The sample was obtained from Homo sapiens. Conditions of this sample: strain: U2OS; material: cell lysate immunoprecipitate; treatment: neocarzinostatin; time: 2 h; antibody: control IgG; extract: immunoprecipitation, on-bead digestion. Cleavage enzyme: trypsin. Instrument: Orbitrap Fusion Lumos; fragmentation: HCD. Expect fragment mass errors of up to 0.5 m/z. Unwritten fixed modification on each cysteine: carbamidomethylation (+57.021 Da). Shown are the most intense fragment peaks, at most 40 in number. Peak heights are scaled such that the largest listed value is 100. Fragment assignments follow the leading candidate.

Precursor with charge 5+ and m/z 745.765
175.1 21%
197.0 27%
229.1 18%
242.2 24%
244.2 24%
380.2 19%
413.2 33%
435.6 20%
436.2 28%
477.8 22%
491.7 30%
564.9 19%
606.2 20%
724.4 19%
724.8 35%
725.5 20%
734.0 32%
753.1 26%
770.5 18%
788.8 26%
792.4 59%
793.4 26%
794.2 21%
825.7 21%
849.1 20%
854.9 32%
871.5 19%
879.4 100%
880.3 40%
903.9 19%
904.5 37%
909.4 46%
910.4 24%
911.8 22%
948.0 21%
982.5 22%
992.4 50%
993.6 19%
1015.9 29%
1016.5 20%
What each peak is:
175.1  y1
792.4  y6
879.4  y7
992.4  y8
1015.9  y17++
909.4  y25+++
242.2  b2
871.5  b7
436.2  b7++
606.2  b10++
982.5  b8-NH3
911.8  y15++ or b25+++
793.4  y6 M+1
880.3  y7 M+1
993.6  y8 M+1
Sequence: QLIHIEHQPNGGASVIHAYSNELSHLSPMEMER
Confidence: fairly high, 90%
PTMs: none | Monoisotopic mass: 3723.7886 Da | Explained intensity: 46% | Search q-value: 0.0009 | Source protein: Lysine-specific demethylase RSBN1L (RSBN1L, Q6PCB5) | Residues: 347-379 | Taxon: Homo sapiens | Observed mass: 3723.789 Da | Residues the ladder does not order: Q1-L2, I3-H7, P9-N10, G11-I16, H17-H25, P28-E32